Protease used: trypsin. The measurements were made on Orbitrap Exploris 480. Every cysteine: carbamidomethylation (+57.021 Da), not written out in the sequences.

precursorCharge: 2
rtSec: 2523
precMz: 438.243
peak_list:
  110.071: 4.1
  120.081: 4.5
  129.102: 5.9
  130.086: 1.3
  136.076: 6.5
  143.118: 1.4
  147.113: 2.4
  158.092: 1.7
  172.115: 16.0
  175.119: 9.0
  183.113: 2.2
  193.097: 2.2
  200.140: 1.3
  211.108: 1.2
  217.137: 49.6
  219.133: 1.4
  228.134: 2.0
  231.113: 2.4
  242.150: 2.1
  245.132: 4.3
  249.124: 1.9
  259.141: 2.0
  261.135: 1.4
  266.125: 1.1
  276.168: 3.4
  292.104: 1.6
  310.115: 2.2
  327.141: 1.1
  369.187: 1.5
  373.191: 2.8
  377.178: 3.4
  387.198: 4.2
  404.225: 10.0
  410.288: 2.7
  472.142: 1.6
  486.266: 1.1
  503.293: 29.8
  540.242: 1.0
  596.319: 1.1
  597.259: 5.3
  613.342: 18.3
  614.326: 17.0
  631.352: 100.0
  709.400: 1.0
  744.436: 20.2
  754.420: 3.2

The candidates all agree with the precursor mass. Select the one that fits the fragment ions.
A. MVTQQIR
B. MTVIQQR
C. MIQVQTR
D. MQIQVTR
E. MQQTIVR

Answer: C, MIQVQTR.

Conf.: almost certain
Assignments: [(175.12, "y1"), (276.17, "y2"), (404.23, "y3"), (503.29, "y4"), (631.35, "y5"), (744.44, "y6"), (245.13, "b2"), (373.19, "b3"), (158.09, "y1-NH3"), (259.14, "y2-NH3"), (387.20, "y3-NH3"), (486.27, "y4-NH3"), (613.34, "y5-H2O"), (614.33, "y5-NH3"), (217.14, "a2"), (200.14, "internal-QV-CO"), (228.13, "internal-QV"), (242.15, "internal-IQ")]